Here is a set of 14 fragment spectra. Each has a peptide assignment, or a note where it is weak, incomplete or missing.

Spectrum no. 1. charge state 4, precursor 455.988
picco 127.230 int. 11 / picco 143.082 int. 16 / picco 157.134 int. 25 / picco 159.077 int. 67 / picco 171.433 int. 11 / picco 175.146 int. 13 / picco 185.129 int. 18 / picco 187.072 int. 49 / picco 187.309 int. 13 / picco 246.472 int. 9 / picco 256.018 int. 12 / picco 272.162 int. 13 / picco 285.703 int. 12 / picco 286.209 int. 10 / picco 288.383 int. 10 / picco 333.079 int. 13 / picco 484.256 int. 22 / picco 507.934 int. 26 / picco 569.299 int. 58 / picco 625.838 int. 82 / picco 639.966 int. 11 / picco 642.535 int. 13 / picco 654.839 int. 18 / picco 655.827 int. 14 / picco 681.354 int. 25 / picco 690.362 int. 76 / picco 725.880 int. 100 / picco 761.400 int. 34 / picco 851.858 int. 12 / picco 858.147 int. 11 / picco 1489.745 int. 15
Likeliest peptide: DALAAELGAARAREQHAA (90%)
Matched intensity: 75% | Backbone bonds with an ion: 6 of 17 | Species: Trichoplusia ni
Ions assigned: {"y11++": 569.30, "y12++ +L": 625.84, "y13++ +E": 690.36, "y14++ +A": 725.88, "y14+++": 484.26, "y15++ +A": 761.40, "y15+++": 507.93, "b2 +DA": 187.07, "y2-H2O": 143.08, "y13-H2O++": 681.35, "a2": 159.08, "a3": 272.16, "int AL-CO": 157.13, "int AL": 185.13}

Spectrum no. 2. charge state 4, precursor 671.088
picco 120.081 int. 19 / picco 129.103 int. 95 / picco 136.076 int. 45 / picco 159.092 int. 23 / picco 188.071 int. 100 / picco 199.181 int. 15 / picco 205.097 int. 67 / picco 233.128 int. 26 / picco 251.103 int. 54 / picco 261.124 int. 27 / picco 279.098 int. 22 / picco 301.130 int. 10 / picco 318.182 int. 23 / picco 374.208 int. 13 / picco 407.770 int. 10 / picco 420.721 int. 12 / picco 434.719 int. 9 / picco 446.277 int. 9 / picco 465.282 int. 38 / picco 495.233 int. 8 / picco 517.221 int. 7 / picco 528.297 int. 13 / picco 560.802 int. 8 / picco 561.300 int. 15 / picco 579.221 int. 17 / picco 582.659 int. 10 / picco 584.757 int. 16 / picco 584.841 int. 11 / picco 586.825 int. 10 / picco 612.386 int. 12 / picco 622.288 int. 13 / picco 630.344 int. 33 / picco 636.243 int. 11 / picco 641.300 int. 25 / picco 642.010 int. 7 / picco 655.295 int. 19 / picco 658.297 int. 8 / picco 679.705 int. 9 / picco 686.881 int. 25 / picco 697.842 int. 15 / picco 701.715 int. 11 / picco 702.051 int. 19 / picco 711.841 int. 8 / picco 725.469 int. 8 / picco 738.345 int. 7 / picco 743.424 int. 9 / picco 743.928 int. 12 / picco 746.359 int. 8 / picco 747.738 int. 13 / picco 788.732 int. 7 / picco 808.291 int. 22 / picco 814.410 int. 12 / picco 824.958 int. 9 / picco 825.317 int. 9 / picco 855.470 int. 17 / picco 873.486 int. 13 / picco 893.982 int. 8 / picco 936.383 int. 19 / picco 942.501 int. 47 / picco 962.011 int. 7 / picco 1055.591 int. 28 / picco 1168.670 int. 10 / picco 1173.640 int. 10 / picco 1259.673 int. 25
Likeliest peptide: DYYHGGDKPYLISGADDRLVKIW (99%)
Matched intensity: 53% | Backbone bonds with an ion: 16 of 22 | Species: Trichoplusia ni
Ions assigned: {"y1 +W": 205.10, "y2 +I": 318.18, "y3 +K": 446.28, "y6++ +RLV": 407.77, "y7++ +D": 465.28, "y10++ +GAD": 586.83, "y11 +S": 1259.67, "y11++": 630.34, "y12++ +I": 686.88, "y13++ +L": 743.42, "y14++ +Y": 824.96, "y15++ +P": 873.49, "y15+++": 582.66, "y19+++": 701.72, "y20++++ +H": 560.80, "b2 +DY": 279.10, "b4 +YH": 579.22, "b5 +G": 636.24, "b7 +GD": 808.29, "b8 +K": 936.38, "b9++ +P": 517.22, "b11++ +YL": 655.30, "b12++ +I": 711.84, "b21+++": 788.73, "a2": 251.10, "int PY-CO": 233.13, "int PY": 261.12, "int YH": 301.13, "int PYL": 374.21, "immonium Y": 136.08, "immonium W": 159.09, "y19+++ isotope": 702.05, "y13++ isotope": 743.93}

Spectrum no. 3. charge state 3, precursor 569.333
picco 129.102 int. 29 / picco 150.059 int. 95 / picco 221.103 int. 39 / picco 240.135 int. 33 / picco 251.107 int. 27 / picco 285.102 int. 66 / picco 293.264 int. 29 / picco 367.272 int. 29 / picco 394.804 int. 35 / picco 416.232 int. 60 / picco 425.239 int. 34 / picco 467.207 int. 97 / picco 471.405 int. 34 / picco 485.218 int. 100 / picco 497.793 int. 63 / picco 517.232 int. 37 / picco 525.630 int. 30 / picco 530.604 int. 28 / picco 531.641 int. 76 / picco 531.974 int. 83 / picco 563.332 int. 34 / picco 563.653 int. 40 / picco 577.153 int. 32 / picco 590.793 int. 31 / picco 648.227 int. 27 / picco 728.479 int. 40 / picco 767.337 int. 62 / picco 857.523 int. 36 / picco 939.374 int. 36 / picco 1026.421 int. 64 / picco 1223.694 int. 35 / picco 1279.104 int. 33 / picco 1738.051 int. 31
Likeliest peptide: DRVNVKHEKALQRI (60%)
Ions assigned: {"y6": 728.48, "y7 +E": 857.52, "y8++ +H": 497.79, "b7++": 425.24, "b7-H2O++": 416.23, "precursor-H2O+++": 563.33, "precursor-NH3+++": 563.65}

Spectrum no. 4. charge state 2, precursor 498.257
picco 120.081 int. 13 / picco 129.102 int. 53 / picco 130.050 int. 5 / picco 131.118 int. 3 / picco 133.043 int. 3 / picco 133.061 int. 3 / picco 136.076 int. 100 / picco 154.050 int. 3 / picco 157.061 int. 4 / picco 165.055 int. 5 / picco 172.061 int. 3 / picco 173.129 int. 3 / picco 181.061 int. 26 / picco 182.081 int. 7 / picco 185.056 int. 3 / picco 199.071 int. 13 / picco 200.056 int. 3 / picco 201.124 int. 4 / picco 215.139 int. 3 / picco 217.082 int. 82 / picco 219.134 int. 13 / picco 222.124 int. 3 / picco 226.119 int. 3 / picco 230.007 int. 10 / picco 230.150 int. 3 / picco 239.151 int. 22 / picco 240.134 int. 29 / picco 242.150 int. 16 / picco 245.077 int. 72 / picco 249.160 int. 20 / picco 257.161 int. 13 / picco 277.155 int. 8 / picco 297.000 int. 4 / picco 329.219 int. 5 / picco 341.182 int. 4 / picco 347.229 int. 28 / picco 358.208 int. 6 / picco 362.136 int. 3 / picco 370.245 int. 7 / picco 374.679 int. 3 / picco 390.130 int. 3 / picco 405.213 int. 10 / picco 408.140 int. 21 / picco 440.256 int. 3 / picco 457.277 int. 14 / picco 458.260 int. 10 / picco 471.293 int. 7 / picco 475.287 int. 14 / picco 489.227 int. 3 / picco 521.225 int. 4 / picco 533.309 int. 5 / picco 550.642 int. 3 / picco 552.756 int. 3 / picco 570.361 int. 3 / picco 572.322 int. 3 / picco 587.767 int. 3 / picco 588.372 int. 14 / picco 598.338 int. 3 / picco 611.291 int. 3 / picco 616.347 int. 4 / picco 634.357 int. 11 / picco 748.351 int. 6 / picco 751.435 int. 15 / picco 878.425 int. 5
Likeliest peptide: DEYLQKTV (99%)
Matched intensity: 64% | Backbone bonds with an ion: 6 of 7 | Species: Trichoplusia ni
Ions assigned: {"y2 +TV": 219.13, "y3 +K": 347.23, "y4 +Q": 475.29, "y5 +L": 588.37, "y6 +Y": 751.44, "b2 +DE": 245.08, "b3 +Y": 408.14, "b4 +L": 521.23, "b7 +QKT": 878.43, "y2-H2O": 201.12, "y3-H2O": 329.22, "y4-H2O": 457.28, "y4-NH3": 458.26, "y5-H2O": 570.36, "b3-H2O": 390.13, "a2": 217.08, "int KT": 230.15, "int LQ": 242.15, "int YL-CO": 249.16, "int QK": 257.16, "int YL": 277.16, "int QKT": 358.21, "int LQK": 370.25, "int YLQ": 405.21, "int LQKT": 471.29, "int YLQK": 533.31, "immonium Y": 136.08}

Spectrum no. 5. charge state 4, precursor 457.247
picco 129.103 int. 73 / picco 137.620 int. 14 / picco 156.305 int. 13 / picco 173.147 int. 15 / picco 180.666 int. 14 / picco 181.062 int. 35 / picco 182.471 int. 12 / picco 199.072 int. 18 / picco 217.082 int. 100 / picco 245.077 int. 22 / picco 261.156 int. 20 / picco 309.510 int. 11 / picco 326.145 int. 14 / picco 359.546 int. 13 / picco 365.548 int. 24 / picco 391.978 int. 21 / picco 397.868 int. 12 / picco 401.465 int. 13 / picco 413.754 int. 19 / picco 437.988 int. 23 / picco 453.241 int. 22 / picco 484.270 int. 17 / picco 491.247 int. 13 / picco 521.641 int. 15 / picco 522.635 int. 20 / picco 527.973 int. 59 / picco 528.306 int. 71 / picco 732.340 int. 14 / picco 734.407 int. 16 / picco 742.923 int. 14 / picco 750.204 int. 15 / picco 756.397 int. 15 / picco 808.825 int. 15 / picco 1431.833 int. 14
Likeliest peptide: DEPPRHPKIKHTENK (90%)
Matched intensity: 55% | Backbone bonds with an ion: 6 of 14 | Species: Trichoplusia ni
Ions assigned: {"y2 +NK": 261.16, "y4 +TE": 491.25, "y6 +KH": 756.40, "y9+++ +PKI": 365.55, "y12++ +PRH": 742.92, "y13+++ +P": 527.97, "b2 +DE": 245.08, "b6": 732.34, "y1-H2O": 129.10, "y12-NH3++": 734.41, "a2": 217.08, "y13+++ isotope": 528.31}

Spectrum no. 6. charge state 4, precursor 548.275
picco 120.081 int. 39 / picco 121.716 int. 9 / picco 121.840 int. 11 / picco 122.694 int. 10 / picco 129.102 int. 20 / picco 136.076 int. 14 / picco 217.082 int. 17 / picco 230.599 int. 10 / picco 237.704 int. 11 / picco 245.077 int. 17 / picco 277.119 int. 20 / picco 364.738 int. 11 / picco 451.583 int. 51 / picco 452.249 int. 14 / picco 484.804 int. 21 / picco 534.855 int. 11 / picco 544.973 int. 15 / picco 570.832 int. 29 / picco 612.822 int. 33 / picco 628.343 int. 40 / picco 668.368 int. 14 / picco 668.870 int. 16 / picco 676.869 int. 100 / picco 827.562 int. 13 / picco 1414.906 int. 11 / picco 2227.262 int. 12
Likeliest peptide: DEFGFEIPDGDAERLVRPK (90%)
Matched intensity: 62% | Backbone bonds with an ion: 5 of 18 | Species: Trichoplusia ni
Ions assigned: {"y8++": 484.80, "y10++ +GD": 570.83, "y11++ +D": 628.34, "y12++ +P": 676.87, "y12+++": 451.58, "b2 +DE": 245.08, "y1-H2O": 129.10, "a2": 217.08, "int EF": 277.12, "immonium F": 120.08}

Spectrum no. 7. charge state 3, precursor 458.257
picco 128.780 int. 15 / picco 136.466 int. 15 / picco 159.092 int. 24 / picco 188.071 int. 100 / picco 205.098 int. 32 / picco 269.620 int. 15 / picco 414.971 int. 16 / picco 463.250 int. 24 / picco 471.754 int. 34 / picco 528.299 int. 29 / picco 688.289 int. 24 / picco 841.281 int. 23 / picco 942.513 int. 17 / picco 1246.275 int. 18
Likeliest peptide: DRGEDKKLIIW (90%)
Matched intensity: 41% | Backbone bonds with an ion: 3 of 10 | Species: Trichoplusia ni
Ions assigned: {"y1 +W": 205.10, "b8": 942.51, "b8++": 471.75, "b9++ +I": 528.30, "b8-NH3++": 463.25, "immonium W": 159.09}

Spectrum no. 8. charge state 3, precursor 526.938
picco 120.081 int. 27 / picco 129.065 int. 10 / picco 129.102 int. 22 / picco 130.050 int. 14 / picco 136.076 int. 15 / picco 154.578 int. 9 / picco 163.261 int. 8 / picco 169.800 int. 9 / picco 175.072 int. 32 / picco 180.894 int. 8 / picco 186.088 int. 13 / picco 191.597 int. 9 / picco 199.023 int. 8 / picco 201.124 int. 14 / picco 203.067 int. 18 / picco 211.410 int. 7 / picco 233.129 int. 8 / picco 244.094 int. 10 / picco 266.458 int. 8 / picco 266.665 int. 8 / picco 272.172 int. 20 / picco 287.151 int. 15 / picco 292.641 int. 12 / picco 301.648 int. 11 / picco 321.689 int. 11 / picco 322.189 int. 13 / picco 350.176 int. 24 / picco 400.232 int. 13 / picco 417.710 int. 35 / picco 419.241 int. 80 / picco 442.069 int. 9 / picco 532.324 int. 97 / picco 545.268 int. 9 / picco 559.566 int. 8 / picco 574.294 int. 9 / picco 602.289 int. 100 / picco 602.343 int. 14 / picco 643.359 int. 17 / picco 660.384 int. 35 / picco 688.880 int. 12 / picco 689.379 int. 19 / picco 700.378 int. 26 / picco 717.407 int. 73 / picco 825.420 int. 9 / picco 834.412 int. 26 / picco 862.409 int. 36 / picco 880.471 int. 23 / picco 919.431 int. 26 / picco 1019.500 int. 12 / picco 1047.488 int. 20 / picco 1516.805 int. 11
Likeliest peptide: DSVRSGPYGQLFRP (99%)
Matched intensity: 74% | Backbone bonds with an ion: 9 of 13 | Species: Trichoplusia ni
Ions assigned: {"y2 +RP": 272.17, "y3 +F": 419.24, "y4 +L": 532.32, "y4++": 266.67, "y5 +Q": 660.38, "y6 +G": 717.41, "y7 +Y": 880.47, "y12++": 688.88, "b2 +DS": 203.07, "b5 +VRS": 545.27, "b6 +G": 602.29, "b6++": 301.65, "b7++ +P": 350.18, "b8 +Y": 862.41, "b9 +G": 919.43, "b10 +Q": 1047.49, "y5-NH3": 643.36, "y6-NH3": 700.38, "b6-H2O++": 292.64, "a2": 175.07, "a6": 574.29, "a8": 834.41, "int GQ": 186.09, "int VRSG": 400.23, "immonium F": 120.08, "immonium Y": 136.08, "y12++ isotope": 689.38}

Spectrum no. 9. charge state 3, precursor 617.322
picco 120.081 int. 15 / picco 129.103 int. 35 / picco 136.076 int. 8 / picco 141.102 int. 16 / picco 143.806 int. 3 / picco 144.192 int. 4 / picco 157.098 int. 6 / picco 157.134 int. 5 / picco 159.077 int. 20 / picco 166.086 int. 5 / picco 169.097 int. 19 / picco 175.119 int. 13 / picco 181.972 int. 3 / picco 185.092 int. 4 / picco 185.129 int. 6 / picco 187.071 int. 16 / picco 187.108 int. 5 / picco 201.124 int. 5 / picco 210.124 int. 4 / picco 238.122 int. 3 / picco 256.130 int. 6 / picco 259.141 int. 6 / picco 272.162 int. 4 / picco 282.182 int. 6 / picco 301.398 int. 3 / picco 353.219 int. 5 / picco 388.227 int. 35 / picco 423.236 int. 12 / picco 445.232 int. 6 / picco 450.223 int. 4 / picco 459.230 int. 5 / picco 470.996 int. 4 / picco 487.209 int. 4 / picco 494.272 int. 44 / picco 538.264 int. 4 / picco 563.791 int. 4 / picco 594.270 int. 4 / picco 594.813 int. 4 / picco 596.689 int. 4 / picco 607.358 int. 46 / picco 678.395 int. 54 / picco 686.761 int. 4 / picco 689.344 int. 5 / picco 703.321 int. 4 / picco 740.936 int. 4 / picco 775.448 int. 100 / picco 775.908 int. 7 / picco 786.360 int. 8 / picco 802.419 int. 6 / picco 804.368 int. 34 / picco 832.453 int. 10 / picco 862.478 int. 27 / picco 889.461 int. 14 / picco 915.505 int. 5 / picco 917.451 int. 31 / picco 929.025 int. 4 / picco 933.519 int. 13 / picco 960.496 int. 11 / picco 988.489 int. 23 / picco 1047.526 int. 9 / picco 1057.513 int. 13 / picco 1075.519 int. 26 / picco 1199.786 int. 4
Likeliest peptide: DALC(cam)RSTLASPALAFTR (99%)
Matched intensity: 83% | Backbone bonds with an ion: 12 of 16
Ions assigned: {"y1 +R": 175.12, "y3 +FT": 423.24, "y4 +A": 494.27, "y5 +L": 607.36, "y6 +A": 678.40, "y7 +P": 775.45, "y7++": 388.23, "y8 +S": 862.48, "y9 +A": 933.52, "y14++": 775.91, "y15++ +L": 832.45, "b2 +DA": 187.07, "b6": 703.32, "b7 +T": 804.37, "b8 +L": 917.45, "b8++": 459.23, "b9 +A": 988.49, "b10 +S": 1075.52, "b10++": 538.26, "y2-NH3": 259.14, "y9-H2O": 915.51, "b7-H2O": 786.36, "b8-H2O++": 450.22, "b10-H2O": 1057.51, "a2": 159.08, "a3": 272.16, "a8": 889.46, "a9": 960.50, "a10": 1047.53, "int PA-CO": 141.10, "int SP-CO": 157.10, "int AL-CO": 157.13, "int PA": 169.10, "int SP": 185.09, "int AL": 185.13, "int ASP": 256.13, "int PAL": 282.18, "int PALA": 353.22, "immonium F": 120.08}

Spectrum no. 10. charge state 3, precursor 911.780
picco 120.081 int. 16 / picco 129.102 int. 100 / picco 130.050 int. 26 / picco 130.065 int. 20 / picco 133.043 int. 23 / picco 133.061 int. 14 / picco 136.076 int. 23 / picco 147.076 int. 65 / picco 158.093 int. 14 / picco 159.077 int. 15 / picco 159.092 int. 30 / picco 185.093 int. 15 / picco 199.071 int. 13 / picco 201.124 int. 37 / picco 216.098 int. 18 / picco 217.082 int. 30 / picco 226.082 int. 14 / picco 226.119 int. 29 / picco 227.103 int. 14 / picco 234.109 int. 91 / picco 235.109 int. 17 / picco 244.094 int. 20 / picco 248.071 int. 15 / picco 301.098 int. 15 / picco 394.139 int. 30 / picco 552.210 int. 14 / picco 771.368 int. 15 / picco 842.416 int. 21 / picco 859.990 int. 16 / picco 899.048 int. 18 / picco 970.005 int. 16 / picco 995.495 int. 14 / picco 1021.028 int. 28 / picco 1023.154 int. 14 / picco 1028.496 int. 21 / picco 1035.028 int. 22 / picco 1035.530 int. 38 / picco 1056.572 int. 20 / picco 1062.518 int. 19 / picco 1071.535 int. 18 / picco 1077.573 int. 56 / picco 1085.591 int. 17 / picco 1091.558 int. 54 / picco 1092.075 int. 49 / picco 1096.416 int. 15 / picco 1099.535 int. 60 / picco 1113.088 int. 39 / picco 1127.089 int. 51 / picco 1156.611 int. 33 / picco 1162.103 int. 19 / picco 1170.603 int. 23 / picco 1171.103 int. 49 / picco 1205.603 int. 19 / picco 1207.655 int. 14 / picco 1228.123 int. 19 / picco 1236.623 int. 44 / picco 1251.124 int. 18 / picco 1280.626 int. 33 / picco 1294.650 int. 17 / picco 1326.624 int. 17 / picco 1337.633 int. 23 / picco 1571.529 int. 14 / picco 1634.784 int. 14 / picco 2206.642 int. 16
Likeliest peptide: DWVRDVAWAPSLGLQRSMIASC(cam)SQ (99%)
Matched intensity: 42% | Backbone bonds with an ion: 10 of 23 | Species: Trichoplusia ni
Ions assigned: {"y1 +Q": 147.08, "y2 +S": 234.11, "y3 +C(cam)": 394.14, "y5 +AS": 552.21, "y12": 1337.63, "y15 +PSL": 1634.78, "b7": 842.42, "b8 +W": 1028.50, "b9 +A": 1099.54, "b18++": 1035.03, "b19++ +I": 1091.56, "b20++ +A": 1127.09, "b21++ +S": 1170.60, "y1-NH3": 130.05, "y2-H2O": 216.10, "y2-NH3": 217.08, "a9": 1071.54, "immonium C(cam)": 133.04, "immonium W": 159.09, "b18++ isotope": 1035.53, "b21++ isotope": 1171.10}

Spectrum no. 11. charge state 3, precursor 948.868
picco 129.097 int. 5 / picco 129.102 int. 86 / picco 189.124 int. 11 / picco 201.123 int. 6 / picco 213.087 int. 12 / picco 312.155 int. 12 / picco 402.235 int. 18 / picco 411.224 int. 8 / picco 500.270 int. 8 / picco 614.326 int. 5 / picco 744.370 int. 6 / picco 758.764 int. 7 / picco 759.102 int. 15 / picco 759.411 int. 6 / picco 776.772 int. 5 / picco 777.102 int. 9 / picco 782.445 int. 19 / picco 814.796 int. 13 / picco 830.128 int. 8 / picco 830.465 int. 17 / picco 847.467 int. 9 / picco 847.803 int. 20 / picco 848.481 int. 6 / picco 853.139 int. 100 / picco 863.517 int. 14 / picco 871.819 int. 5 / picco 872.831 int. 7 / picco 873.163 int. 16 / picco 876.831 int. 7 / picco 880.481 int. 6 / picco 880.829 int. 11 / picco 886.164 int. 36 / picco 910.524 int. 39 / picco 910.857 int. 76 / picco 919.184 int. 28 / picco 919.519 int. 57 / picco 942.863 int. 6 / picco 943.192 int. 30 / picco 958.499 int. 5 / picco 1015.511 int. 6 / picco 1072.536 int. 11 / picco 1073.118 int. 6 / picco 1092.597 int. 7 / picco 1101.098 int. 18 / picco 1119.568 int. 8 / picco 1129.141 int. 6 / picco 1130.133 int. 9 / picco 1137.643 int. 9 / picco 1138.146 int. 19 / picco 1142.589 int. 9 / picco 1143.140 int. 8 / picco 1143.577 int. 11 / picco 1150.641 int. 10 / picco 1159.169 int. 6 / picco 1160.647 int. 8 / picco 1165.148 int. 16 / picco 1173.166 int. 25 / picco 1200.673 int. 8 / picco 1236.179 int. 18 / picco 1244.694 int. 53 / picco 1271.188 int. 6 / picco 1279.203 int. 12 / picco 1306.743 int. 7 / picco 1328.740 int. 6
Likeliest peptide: DLKPAPPLRRERKPAPPPQEAPDVVA (90%)
Matched intensity: 41% | Backbone bonds with an ion: 10 of 25
Ions assigned: {"y2 +VA": 189.12, "y5 +PDV": 500.27, "y11": 1119.57, "y21++": 1160.65, "y23++ +PA": 1244.69, "y23+++": 830.13, "y24+++ +K": 872.83, "y25+++ +L": 910.52, "b15++": 863.52, "b19++": 1073.12, "b20++ +E": 1137.64, "b21++ +A": 1173.17, "b23++ +PD": 1279.20, "b24++ +V": 1328.74, "y23-NH3++": 1236.18, "b20-NH3++": 1129.14, "a2": 201.12, "precursor-H2O+++": 942.86, "precursor-NH3+++": 943.19, "int PDV": 312.16, "int PDVV": 411.22, "y23+++ isotope": 830.47, "y24+++ isotope": 873.16, "y25+++ isotope": 910.86, "b20++ isotope": 1138.15}

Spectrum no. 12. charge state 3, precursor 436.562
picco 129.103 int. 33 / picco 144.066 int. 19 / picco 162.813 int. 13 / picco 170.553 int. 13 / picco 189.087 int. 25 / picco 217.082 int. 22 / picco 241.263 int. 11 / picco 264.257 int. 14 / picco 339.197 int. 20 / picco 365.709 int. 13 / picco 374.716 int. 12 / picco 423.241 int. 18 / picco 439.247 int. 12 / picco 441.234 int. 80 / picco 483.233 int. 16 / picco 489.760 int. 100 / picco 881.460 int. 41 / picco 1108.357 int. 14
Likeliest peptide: DTLPPHRASKAD (90%)
Matched intensity: 56% | Backbone bonds with an ion: 3 of 11 | Species: Trichoplusia ni
Ions assigned: {"y8": 881.46, "y8++": 441.23, "y9++ +P": 489.76, "b2 +DT": 217.08, "a2": 189.09}

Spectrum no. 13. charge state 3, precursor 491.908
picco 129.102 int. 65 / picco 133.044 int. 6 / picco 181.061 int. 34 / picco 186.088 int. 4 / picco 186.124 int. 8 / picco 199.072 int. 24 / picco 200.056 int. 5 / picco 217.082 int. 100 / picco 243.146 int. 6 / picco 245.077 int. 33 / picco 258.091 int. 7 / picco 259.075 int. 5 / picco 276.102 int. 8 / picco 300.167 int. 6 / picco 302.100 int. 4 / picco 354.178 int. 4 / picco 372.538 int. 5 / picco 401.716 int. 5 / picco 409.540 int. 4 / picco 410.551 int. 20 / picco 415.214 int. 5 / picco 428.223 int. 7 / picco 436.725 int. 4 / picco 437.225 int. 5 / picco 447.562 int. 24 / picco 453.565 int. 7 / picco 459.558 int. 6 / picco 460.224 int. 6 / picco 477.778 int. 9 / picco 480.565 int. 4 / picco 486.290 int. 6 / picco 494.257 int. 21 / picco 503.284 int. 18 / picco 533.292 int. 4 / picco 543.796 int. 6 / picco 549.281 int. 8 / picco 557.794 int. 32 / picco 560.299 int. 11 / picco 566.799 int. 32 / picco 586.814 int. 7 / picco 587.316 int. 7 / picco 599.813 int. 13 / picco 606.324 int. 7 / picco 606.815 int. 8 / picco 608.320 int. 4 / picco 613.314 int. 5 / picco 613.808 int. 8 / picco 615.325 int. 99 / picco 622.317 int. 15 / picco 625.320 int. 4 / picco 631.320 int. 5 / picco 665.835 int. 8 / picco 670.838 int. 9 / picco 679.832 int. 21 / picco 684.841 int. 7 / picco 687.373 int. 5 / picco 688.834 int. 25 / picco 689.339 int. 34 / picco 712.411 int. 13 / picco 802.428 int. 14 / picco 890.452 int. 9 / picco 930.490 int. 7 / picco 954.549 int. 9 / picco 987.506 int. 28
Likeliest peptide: DEGGKGQLERKC(cam)P (99%)
Matched intensity: 53% | Backbone bonds with an ion: 10 of 12 | Species: Trichoplusia ni
Ions assigned: {"y2 +C(cam)P": 276.10, "y4 +RK": 560.30, "y5 +E": 689.34, "y6 +L": 802.43, "y6++": 401.72, "y7 +Q": 930.49, "y8 +G": 987.51, "y8++": 494.26, "y10++ +GK": 586.81, "y11++ +G": 615.33, "y11+++": 410.55, "y12+++ +E": 453.57, "b2 +DE": 245.08, "b3 +G": 302.10, "b11++": 599.81, "b12++ +C(cam)": 679.83, "y2-H2O": 258.09, "y11-H2O++": 606.32, "y11-NH3++": 606.82, "y12-H2O++": 670.84, "a2": 217.08, "int GQ": 186.09, "int GK": 186.12, "int GGK": 243.15, "int GGKG": 300.17, "immonium C(cam)": 133.04, "y10++ isotope": 587.32}

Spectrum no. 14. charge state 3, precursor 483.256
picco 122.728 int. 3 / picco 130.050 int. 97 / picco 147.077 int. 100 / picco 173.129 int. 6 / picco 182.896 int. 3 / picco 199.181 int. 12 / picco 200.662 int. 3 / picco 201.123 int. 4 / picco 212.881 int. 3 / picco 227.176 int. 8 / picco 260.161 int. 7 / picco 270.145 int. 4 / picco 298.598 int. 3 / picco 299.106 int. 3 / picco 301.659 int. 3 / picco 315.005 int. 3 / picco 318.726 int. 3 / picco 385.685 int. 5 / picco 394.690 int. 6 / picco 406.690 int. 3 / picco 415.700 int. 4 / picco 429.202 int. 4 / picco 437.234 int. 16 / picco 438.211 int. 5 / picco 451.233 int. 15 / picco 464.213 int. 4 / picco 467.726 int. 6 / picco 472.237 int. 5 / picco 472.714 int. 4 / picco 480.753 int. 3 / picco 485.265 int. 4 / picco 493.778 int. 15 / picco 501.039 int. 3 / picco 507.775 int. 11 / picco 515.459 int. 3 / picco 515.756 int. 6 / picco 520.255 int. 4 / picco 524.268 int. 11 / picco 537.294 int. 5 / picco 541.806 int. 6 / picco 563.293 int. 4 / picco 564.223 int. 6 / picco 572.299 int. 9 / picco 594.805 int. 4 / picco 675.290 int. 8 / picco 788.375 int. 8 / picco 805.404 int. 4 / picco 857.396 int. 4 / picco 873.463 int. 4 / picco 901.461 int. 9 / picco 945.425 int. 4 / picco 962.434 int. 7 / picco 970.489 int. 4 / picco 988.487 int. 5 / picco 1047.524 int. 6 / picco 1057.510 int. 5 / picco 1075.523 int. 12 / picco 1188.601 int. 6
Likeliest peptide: DDRC(cam)KILISSLQ (99%)
Matched intensity: 59% | Backbone bonds with an ion: 6 of 11 | Species: Trichoplusia ni
Ions assigned: {"y1 +Q": 147.08, "y2 +L": 260.16, "b5": 675.29, "b6 +I": 788.38, "b6++": 394.69, "b7 +L": 901.46, "b7++": 451.23, "b8++ +I": 507.78, "b10 +SS": 1188.60, "b10++": 594.81, "y1-NH3": 130.05, "b6-H2O++": 385.69, "a7": 873.46, "int IS-CO": 173.13, "int IL-CO": 199.18, "int IS": 201.12, "int IL": 227.18}

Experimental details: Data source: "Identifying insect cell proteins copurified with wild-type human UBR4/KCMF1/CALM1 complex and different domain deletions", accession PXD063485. This sample is of Trichoplusia ni origin. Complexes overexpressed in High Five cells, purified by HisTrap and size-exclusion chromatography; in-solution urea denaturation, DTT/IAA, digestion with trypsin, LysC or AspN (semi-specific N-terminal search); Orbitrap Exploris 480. Sample conditions: strain: High Five cells; material: purified recombinant human UBR4/KCMF1/CALM1 complex with copurified insect proteins; extract: HisTrap affinity and size-exclusion purification. The proteins underwent Asp-N digestion. MS/MS on Orbitrap Exploris 480, fragmentation by HCD.